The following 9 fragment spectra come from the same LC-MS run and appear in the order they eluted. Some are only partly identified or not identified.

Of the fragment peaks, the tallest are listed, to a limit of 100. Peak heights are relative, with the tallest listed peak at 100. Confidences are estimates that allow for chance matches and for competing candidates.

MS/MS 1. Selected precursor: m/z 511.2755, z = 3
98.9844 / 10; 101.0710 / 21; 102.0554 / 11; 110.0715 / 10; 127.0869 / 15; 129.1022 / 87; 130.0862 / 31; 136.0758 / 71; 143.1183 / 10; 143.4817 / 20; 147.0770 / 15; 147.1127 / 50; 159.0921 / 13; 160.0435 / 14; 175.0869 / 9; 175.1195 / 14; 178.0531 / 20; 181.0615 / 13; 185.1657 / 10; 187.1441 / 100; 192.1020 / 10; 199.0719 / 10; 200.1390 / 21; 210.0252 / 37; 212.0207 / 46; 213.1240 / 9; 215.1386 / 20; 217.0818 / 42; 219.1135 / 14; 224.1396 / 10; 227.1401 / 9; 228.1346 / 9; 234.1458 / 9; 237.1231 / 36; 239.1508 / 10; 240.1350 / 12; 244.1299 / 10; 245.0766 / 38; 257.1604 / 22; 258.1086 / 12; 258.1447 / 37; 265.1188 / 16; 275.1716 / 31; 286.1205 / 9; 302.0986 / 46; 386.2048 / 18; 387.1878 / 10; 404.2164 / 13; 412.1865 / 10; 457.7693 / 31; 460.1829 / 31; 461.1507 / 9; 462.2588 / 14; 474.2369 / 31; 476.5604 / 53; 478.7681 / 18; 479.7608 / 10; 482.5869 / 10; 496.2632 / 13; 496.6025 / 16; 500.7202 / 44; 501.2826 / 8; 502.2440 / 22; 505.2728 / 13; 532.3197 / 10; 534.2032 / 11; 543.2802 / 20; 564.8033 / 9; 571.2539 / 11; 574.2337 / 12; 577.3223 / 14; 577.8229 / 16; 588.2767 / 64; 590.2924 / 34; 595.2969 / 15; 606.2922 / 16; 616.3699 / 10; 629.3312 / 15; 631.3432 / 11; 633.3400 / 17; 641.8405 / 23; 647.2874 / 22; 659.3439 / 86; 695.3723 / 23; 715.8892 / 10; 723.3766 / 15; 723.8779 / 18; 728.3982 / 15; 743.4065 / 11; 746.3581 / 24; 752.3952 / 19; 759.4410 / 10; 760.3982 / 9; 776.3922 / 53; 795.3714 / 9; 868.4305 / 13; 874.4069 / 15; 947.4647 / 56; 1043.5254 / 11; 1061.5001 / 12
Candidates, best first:
  TIKKDE[+57.0215]GIWEQK (less likely)
  TIKKD[+57.0215]EGIWEQK (less likely)
  TIKK[+57.0215]DEGIWEQK (less likely)
These differ only in where the modification sits.
Interpreted peaks for the leading candidate: y1 = 147.11, y2 = 275.17, y3 = 404.22, y4 = 590.29, y6 = 760.40, y8 = 1061.50, y9^2 = 595.30, y10^2 = 659.34, y11^2 = 715.89, b2 = 215.14, b9^2 = 564.80, b10^2 = 629.33, y1-H2O = 129.10, y1-NH3 = 130.09, y2-H2O = 257.16, y2-NH3 = 258.14, y3-H2O = 386.20, y3-NH3 = 387.19, a2 = 187.14, precursor-H2O^3 = 505.27, Imm-Q = 101.07, Imm-E = 102.06, Imm-W = 159.09

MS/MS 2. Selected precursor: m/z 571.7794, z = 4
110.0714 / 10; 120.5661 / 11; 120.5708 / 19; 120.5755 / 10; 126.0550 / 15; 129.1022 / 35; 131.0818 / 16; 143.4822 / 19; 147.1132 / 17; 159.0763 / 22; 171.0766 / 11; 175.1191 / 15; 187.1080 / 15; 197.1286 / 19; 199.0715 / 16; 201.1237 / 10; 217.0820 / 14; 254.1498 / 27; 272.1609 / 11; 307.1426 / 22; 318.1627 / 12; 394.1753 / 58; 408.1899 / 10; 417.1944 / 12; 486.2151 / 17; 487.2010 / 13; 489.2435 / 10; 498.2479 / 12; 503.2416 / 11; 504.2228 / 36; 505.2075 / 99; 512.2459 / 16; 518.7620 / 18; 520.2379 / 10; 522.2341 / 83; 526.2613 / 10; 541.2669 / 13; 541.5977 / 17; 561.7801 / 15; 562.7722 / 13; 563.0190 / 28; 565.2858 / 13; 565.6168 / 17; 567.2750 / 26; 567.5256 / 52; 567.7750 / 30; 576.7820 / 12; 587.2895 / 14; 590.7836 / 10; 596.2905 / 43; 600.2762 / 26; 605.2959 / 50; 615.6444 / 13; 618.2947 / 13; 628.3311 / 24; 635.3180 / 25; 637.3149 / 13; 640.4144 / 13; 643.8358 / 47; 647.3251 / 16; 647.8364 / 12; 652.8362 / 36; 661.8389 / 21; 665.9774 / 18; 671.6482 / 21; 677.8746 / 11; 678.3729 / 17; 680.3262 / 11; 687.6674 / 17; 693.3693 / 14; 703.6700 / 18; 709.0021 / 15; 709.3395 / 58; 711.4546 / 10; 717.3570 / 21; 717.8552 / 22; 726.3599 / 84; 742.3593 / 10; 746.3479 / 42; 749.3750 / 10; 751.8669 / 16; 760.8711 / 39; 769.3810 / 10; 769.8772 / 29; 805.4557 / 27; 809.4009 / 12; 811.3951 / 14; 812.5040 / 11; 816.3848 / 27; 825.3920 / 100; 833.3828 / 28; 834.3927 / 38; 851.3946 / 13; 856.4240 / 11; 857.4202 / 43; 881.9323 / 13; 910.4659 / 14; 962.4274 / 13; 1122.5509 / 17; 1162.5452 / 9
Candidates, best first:
  GTIANDKGEHVSIESE[-18.0106]IQSC[+57.0215]K (about even)
  GTIANDKGEHVSIES[-18.0106]EIQSC[+57.0215]K (less likely)
  GTIANDKGEHVSIE[-18.0106]SEIQSC[+57.0215]K (less likely)
  GTIANDKGEHVS[-18.0106]IESEIQSC[+57.0215]K (less likely)
These differ only in where the modification sits.
Protein match: Mitotic chromosome and X-chromosome-associated protein mix-1 (mix-1, Q09591) | Residues: 385-405
Interpreted peaks for the leading candidate: y1 = 147.11, y2 = 307.14, y3 = 394.18, y4 = 522.23, y5 = 635.32, y5^2 = 318.16, y6 = 746.35, y7 = 833.38, y7^2 = 417.19, y8 = 962.43, y10 = 1162.55, y18^3 = 671.65, y19^3 = 709.34, b2 = 159.08, b3 = 272.16, b10^2 = 512.25, b11 = 1122.55, b11^2 = 561.78, b12^2 = 605.30, b13^2 = 661.84, b14^2 = 726.36, b15^2 = 769.88, b16^2 = 825.39, b17^2 = 881.93, y1-H2O = 129.10, y4-H2O = 504.22, y4-NH3 = 505.21, y5-NH3 = 618.29, y7-H2O^2 = 408.19, b3-H2O = 254.15, b10-H2O^2 = 503.24, b12-H2O^2 = 596.29, b13-H2O^2 = 652.84, b14-H2O^2 = 717.36, b15-H2O^2 = 760.87, b16-H2O^2 = 816.38, a2 = 131.08, precursor-H2O^4 = 567.28, precursor-NH3^4 = 567.53, int. SE[-18.0106]-CO = 171.08, int. VS = 187.11, int. SE[-18.0106] = 199.07, int. SI = 201.12, int. ES = 217.08, Imm-H = 110.07, precursor-NH3^4 13C = 567.78, b14-H2O^2 13C = 717.86

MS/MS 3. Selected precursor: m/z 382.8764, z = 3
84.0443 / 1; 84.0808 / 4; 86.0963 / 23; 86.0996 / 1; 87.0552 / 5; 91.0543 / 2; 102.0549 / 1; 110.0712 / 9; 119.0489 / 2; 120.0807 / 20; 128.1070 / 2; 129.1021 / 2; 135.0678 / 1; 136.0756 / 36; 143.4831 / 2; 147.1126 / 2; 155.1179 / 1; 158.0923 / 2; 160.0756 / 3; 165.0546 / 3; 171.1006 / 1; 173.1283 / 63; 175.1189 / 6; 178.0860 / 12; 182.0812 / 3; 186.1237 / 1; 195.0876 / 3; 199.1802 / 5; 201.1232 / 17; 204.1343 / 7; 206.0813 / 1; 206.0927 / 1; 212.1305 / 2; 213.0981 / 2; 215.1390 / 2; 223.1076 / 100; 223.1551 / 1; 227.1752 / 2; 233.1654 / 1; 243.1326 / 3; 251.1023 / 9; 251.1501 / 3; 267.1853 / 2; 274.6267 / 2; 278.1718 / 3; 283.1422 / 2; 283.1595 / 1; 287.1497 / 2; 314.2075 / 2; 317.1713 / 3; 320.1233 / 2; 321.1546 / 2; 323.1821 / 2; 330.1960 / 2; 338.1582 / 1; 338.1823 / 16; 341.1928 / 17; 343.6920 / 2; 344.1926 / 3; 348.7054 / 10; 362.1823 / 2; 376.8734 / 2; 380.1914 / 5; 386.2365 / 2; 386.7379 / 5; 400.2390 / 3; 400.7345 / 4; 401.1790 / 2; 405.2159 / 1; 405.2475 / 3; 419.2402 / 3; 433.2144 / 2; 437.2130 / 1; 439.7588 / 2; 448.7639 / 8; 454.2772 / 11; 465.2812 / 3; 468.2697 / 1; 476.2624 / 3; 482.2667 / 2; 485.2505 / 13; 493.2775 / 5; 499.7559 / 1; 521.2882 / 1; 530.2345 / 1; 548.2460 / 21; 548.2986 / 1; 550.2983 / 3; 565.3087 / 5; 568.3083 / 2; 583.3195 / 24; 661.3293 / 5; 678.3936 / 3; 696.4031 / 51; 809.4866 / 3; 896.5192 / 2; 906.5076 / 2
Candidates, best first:
  SYSLLELHGK (almost certain)
Bonds covered: 8 of 9 | Protein match: Zinc finger protein sdc-3 (sdc-3, P34706) | Residues: 2094-2103 | Residues whose order the peaks leave open: S1-Y2
Interpreted peaks: y1 = 147.11, y2 = 204.13, y3 = 341.19, y3^2 = 171.10, y4 = 454.28, y5 = 583.32, y6 = 696.40, y6^2 = 348.71, y7 = 809.49, y7^2 = 405.25, y8 = 896.52, y8^2 = 448.76, b2 = 251.10, y1-H2O = 129.10, y2-H2O = 186.12, y3-H2O = 323.18, y5-H2O = 565.31, y5-H2O^2 = 283.16, y6-H2O = 678.39, y8-H2O^2 = 439.76, y9-H2O^2 = 521.29, b3-H2O = 320.12, a2 = 223.11, precursor-H2O^3 = 376.87, int. SL-CO = 173.13, int. HG = 195.09, int. LL-CO = 199.18, int. SL = 201.12, int. LE-CO = 215.14, int. LH-CO = 223.16, int. LL = 227.18, int. LE = 243.13, int. LH = 251.15, int. SLL = 314.21, int. ELH-H2O = 362.18, int. ELH = 380.19, int. ELHG = 437.21, int. LELH = 493.28, Imm-E-H2O = 84.04, Imm-K-NH3 = 84.08, Imm-L/I = 86.10, Imm-E = 102.05, Imm-H = 110.07, Imm-Y = 136.08

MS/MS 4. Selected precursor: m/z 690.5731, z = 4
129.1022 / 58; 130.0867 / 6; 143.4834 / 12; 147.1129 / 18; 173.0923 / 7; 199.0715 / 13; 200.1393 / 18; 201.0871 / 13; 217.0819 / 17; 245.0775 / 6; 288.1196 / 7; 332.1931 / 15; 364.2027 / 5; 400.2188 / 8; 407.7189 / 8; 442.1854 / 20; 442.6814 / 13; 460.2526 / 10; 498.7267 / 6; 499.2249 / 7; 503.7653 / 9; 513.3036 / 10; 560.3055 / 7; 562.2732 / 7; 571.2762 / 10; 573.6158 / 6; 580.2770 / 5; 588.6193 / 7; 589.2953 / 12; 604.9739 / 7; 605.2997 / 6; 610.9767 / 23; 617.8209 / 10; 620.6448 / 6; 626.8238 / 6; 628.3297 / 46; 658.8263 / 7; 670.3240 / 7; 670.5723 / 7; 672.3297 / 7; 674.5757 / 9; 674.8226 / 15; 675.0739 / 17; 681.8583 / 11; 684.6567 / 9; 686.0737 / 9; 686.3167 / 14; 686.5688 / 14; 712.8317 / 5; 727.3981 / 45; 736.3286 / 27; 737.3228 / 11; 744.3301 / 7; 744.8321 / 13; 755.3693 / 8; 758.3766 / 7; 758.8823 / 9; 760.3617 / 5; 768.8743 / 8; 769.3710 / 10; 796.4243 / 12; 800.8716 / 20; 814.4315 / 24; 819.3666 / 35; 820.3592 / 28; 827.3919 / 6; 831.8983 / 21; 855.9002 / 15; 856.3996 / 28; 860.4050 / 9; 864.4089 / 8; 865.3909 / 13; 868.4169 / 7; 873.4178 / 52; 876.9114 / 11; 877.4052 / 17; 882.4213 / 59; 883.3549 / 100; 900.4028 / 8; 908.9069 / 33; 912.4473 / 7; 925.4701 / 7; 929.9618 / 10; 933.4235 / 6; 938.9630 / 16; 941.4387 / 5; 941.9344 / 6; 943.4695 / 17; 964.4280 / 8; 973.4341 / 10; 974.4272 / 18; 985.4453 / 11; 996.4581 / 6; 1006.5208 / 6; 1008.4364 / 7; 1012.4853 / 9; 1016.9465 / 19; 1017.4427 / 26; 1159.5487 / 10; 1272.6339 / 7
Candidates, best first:
  AKAELDVSESELKDM[+15.9949]TIMM[+31.9898]EQGQK (about even)
  AKAELDVSESELKDM[+15.9949]TIM[+31.9898]MEQGQK (less likely)
These differ only in where the modification sits.
Protein match: Chromosome condensation protein dpy-27 (dpy-27, P48996) | Residues: 504-527
Interpreted peaks for the leading candidate: y1 = 147.11, y3 = 332.19, y4 = 460.25, y5 = 589.30, y7^2 = 442.19, y8^2 = 498.73, y12^2 = 744.33, y13^2 = 800.87, y14^2 = 865.39, y15^2 = 908.91, y16^2 = 973.43, y17^2 = 1016.95, b2 = 200.14, b4 = 400.22, b5 = 513.30, b6 = 628.33, b7 = 727.40, b7^2 = 364.20, b8 = 814.43, b8^2 = 407.72, b9 = 943.47, b11 = 1159.55, b11^2 = 580.28, b12 = 1272.63, b14^2 = 758.38, b15^2 = 831.90, b16^2 = 882.42, b16^3 = 588.62, b17^2 = 938.96, y1-H2O = 129.10, y1-NH3 = 130.09, y13-CH4SO^2 = 768.87, y15-CH4SO^2 = 876.91, y15-NH3^2 = 900.40, y16-H2O^2 = 964.43, y17-NH3^2 = 1008.44, b8-H2O = 796.42, b9-H2O = 925.47, b10-H2O = 1012.49, b16-H2O^2 = 873.42, b17-H2O^2 = 929.96, precursor-CH4SO^4 = 674.58, precursor-H2O^4 = 686.07, precursor-NH3^4 = 686.32, int. AE-CO = 173.09, int. SE-H2O = 199.07, int. AE = 201.09, int. SE = 217.08, y8^2 13C = 499.22, precursor-CH4SO^4 13C = 674.82, precursor-CH4SO^4 13C2 = 675.07, precursor-NH3^4 13C = 686.57, y12^2 13C = 744.83, b14^2 13C = 758.88, y13-CH4SO^2 13C = 769.37, y15-CH4SO^2 13C = 877.41, y17^2 13C = 1017.44

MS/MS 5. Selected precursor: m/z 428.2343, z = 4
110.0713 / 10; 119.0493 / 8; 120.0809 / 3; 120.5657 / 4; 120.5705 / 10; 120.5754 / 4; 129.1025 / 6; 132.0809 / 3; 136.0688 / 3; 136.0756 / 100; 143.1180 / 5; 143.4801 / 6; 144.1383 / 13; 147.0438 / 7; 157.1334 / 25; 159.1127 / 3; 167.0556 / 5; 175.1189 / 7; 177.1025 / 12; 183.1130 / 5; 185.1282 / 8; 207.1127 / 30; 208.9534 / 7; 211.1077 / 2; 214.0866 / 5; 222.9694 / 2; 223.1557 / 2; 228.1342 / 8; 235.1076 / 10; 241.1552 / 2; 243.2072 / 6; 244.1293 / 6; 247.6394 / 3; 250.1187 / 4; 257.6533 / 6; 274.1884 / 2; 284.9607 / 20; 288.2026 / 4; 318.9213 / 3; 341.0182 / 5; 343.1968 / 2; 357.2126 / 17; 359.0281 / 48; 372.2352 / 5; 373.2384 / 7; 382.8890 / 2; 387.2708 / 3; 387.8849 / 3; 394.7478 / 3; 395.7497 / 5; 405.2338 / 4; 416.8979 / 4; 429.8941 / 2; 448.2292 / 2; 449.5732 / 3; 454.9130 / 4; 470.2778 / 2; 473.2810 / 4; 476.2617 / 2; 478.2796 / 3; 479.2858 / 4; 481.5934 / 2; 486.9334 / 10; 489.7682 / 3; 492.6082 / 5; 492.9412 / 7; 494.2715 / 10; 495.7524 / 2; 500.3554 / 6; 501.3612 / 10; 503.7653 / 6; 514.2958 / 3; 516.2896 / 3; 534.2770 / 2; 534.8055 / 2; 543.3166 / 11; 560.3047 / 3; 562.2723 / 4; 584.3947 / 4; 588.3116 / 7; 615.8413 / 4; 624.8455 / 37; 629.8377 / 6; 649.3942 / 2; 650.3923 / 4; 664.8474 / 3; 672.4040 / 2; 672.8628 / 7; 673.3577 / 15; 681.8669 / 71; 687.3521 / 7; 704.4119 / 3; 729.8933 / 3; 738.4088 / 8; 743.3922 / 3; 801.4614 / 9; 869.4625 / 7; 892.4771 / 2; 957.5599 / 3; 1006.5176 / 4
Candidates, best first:
  YALNYQRPPLHID[-18.0106]K (more likely than not)
Interpreted peaks: y2 = 244.13, y3 = 357.21, y4 = 494.27, y4^2 = 247.64, y6 = 704.41, y7 = 801.46, y8 = 957.56, y8^2 = 479.29, y9^2 = 543.32, y10^2 = 624.85, y10^3 = 416.90, y11^2 = 681.87, y11^3 = 454.91, y12^2 = 738.41, y12^3 = 492.61, y13^3 = 516.29, b2 = 235.11, b8 = 1006.52, y1-H2O = 129.10, y4-H2O = 476.26, y8-H2O^2 = 470.28, y9-NH3^2 = 534.81, y10-H2O^2 = 615.84, y11-H2O^2 = 672.86, y11-NH3^2 = 673.36, y12-NH3^2 = 729.89, a2 = 207.11, int. AL-CO = 157.13, int. ID[-18.0106]-CO = 183.11, int. AL = 185.13, int. ID[-18.0106] = 211.11, int. LN = 228.13, int. YQR = 448.23, int. NYQR = 562.27, Imm-H = 110.07, Imm-Y = 136.08, y12^3 13C = 492.94

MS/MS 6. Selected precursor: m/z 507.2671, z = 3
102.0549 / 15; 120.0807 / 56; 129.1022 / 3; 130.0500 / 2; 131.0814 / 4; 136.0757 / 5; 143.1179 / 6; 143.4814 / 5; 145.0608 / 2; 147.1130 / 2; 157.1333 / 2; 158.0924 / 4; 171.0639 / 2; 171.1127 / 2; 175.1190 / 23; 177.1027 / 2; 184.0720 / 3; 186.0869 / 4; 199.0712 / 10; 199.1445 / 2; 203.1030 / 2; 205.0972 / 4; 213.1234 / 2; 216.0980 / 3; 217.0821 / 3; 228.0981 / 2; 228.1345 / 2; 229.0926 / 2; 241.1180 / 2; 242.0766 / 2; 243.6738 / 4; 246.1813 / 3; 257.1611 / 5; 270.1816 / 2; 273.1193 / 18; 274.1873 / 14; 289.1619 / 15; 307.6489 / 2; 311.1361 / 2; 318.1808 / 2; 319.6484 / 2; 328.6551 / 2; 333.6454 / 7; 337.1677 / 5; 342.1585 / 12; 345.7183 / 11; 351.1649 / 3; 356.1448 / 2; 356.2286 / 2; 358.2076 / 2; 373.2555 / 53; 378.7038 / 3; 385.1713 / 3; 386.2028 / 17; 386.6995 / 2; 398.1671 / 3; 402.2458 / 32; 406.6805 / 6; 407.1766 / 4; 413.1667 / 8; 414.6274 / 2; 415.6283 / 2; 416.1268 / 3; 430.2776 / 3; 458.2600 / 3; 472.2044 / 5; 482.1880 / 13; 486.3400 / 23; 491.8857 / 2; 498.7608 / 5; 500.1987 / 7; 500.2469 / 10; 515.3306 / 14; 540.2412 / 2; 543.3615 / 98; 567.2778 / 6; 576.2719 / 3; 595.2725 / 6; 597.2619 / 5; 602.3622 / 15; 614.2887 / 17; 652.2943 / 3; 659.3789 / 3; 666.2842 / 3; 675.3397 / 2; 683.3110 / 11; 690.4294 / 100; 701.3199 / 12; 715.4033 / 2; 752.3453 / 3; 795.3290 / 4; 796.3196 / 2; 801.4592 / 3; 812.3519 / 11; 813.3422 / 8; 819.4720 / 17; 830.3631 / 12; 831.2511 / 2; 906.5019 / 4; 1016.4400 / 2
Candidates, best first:
  [+57.0215]-TNINNSEFGIVVR (more likely than not)
Interpreted peaks: y1 = 175.12, y2 = 274.19, y3 = 373.26, y4 = 486.34, y4^2 = 243.67, y5 = 543.36, y6 = 690.43, y6^2 = 345.72, y7 = 819.47, y8 = 906.50, b2 = 273.12, b3 = 386.20, b4 = 500.25, b5 = 614.29, b6 = 701.32, b7 = 830.36, y1-NH3 = 158.09, y2-NH3 = 257.16, y3-NH3 = 356.23, y7-H2O = 801.46, b5-NH3 = 597.26, b6-H2O = 683.31, b7-H2O = 812.35, b7-NH3 = 813.34, b9-H2O = 1016.44, a1 = 131.08, a3 = 358.21, int. GI-CO = 143.12, int. GI = 171.11, int. FG-CO = 177.10, int. SE-H2O = 199.07, int. VV = 199.14, int. FG = 205.10, int. SE = 217.08, int. NI = 228.13, int. NN = 229.09, int. GIV = 270.18, int. FGI = 318.18, Imm-E = 102.05, Imm-F = 120.08

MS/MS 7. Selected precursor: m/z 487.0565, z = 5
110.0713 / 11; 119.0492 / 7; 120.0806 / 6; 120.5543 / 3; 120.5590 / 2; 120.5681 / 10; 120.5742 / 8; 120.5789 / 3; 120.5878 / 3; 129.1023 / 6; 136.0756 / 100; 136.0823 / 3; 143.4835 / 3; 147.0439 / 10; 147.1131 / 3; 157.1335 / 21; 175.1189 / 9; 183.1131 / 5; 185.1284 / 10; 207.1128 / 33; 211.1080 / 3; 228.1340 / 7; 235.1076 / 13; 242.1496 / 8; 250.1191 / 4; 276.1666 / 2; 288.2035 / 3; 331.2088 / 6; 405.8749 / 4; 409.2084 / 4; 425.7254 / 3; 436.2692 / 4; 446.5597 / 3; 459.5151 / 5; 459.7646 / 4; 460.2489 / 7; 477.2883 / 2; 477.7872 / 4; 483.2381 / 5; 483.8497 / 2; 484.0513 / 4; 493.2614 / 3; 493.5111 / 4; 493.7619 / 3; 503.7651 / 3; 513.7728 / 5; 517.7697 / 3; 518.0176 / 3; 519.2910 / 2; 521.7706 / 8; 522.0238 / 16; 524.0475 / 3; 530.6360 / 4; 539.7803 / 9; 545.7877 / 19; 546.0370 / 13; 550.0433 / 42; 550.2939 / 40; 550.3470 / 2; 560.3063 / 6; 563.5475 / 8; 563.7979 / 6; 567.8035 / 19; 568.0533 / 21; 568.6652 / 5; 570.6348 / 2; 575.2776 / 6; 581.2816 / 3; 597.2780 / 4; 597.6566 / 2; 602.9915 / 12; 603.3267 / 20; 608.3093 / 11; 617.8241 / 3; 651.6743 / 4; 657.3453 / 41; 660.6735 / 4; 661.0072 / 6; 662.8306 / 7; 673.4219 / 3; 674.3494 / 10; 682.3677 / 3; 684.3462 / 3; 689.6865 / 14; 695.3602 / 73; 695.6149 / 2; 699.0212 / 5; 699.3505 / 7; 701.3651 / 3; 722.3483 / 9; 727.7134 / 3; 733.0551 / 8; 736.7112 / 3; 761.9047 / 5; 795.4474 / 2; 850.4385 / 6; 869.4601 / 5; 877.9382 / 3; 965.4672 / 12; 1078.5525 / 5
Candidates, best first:
  YALNYQRPPLHIDKFDEK[+27.9949]R (highly likely)
Bonds covered: 15 of 18 | Protein match: Mitotic chromosome and X-chromosome-associated protein mix-1 (mix-1, Q09591) | Residues: 507-525 | Residues whose order the peaks leave open: Y1-A2, P8-L10
Interpreted peaks: y1 = 175.12, y2 = 331.21, y3 = 460.25, y4 = 575.28, y5 = 722.35, y6 = 850.44, y6^2 = 425.73, y7 = 965.47, y7^2 = 483.24, y8 = 1078.55, y8^2 = 539.78, y9^2 = 608.31, y9^3 = 405.87, y12^2 = 761.90, y13^3 = 560.31, y14^3 = 602.99, y15^3 = 657.35, y16^3 = 695.36, y17^3 = 733.06, b2 = 235.11, a2 = 207.11, int. AL-CO = 157.13, int. AL = 185.13, int. LN = 228.13, Imm-H = 110.07, Imm-F = 120.08, Imm-Y = 136.08, y14^3 13C = 603.33

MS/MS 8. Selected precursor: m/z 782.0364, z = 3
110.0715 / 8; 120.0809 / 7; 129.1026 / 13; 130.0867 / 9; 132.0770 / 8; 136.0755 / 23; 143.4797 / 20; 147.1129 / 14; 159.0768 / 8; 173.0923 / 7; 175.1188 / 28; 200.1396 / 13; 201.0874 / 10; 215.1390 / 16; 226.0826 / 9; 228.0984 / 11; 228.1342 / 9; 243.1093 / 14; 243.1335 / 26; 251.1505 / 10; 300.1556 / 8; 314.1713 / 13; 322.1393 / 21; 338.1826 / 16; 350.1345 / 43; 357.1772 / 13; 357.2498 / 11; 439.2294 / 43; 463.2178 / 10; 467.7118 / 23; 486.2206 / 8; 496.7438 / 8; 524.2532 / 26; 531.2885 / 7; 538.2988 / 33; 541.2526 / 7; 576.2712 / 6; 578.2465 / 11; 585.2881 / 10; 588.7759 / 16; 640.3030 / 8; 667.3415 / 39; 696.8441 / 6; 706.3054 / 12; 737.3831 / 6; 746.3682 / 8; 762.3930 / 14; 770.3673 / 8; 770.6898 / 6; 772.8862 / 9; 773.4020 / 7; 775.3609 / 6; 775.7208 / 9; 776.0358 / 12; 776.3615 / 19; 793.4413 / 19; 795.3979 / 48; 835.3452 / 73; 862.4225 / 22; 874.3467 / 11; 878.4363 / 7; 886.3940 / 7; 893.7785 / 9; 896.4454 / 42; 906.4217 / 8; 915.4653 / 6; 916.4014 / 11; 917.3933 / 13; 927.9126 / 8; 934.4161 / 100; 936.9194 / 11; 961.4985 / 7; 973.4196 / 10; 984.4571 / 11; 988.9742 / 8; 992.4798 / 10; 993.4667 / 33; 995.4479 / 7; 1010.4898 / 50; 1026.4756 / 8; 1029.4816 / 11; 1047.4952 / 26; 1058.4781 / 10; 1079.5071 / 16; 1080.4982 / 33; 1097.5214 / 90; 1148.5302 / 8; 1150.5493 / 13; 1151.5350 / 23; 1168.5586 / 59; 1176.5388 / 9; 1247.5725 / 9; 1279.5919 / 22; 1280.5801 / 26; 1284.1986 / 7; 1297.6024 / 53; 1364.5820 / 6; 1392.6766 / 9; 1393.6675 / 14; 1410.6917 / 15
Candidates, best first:
  YE[+57.0215]LDQEVIEASNTQEVTYR (more likely than not)
Interpreted peaks: y1 = 175.12, y2 = 338.18, y3 = 439.23, y4 = 538.30, y5 = 667.34, y6 = 795.40, y7 = 896.45, y8 = 1010.49, y9 = 1097.52, y10 = 1168.56, y11 = 1297.60, y12 = 1410.69, b2 = 350.13, b3 = 463.22, b4 = 578.25, b5 = 706.31, b6 = 835.35, b7 = 934.42, b8 = 1047.50, b9 = 1176.54, b10 = 1247.57, y7-H2O = 878.44, y8-H2O = 992.48, y8-NH3 = 993.47, y8-H2O^2 = 496.74, y9-H2O = 1079.51, y9-NH3 = 1080.50, y10-H2O = 1150.55, y10-NH3 = 1151.54, y10-NH3^2 = 576.27, y11-H2O = 1279.59, y11-NH3 = 1280.58, y11-H2O^2 = 640.30, y12-H2O = 1392.68, y12-NH3 = 1393.67, y12-H2O^2 = 696.84, y13-H2O^2 = 746.37, y17-H2O^2 = 988.97, b7-H2O = 916.40, b7-NH3 = 917.39, b8-H2O = 1029.48, a2 = 322.14, a7 = 906.42, precursor-H2O^3 = 776.04, precursor-NH3^3 = 776.36, int. AS = 159.08, int. EA-CO = 173.09, int. EA = 201.09, int. IE-CO = 215.14, int. IE = 243.13, int. E[+57.0215]L = 300.16, int. IEA = 314.17, int. LDQ = 357.18, int. LDQE = 486.22, Imm-Y = 136.08

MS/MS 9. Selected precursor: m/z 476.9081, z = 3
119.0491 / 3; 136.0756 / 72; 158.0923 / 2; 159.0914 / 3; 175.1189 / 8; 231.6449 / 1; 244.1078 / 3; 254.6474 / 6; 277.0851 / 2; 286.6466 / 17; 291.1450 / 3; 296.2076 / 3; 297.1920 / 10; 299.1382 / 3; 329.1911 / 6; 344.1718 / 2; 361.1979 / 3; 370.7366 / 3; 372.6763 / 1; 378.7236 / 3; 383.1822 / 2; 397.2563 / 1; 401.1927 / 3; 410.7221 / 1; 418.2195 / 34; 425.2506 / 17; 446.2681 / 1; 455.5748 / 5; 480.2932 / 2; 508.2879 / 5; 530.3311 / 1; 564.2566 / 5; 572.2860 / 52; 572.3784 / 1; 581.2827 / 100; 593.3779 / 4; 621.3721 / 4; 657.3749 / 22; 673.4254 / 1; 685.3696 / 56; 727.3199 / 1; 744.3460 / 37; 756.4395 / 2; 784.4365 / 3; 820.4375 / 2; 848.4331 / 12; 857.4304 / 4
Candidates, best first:
  [+26.0157]-RLEM[+15.9949]IYYGWR (highly likely)
Bonds covered: 8 of 9 | Protein match: Zinc finger protein sdc-3 (sdc-3, P34706) | Residues: 1981-1990 | Residues whose order the peaks leave open: R1-L2
Interpreted peaks: y1 = 175.12, y2 = 361.20, y3 = 418.22, y4 = 581.28, y4^2 = 291.15, y5 = 744.35, y5^2 = 372.68, y6 = 857.43, b2 = 296.21, b3 = 425.25, b4 = 572.29, b4^2 = 286.65, b5 = 685.37, b6 = 848.43, y1-NH3 = 158.09, y2-NH3 = 344.17, y3-NH3 = 401.19, y4-NH3 = 564.26, y5-NH3 = 727.32, b4-CH4SO = 508.29, b5-CH4SO = 621.37, b6-CH4SO = 784.44, a3 = 397.26, a5 = 657.37, a6 = 820.44, precursor-CH4SO^3 = 455.57, int. GW = 244.11, int. EM[+15.9949] = 277.09, Imm-Y = 136.08, Imm-W = 159.09

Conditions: The sample was sourced from Caenorhabditis elegans. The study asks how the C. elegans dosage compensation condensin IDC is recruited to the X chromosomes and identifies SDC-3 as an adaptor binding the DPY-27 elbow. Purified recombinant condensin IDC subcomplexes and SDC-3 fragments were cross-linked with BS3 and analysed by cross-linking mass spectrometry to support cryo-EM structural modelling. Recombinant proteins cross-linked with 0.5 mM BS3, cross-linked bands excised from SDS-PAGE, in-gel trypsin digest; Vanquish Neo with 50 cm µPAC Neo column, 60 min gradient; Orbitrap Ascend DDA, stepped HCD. Sample conditions: treatment: BS3 cross-linking; dose: 0.5 mM BS3; extract: in-gel trypsin digest of cross-linked bands. Digested with trypsin. Mass spectrometer used: Orbitrap Ascend.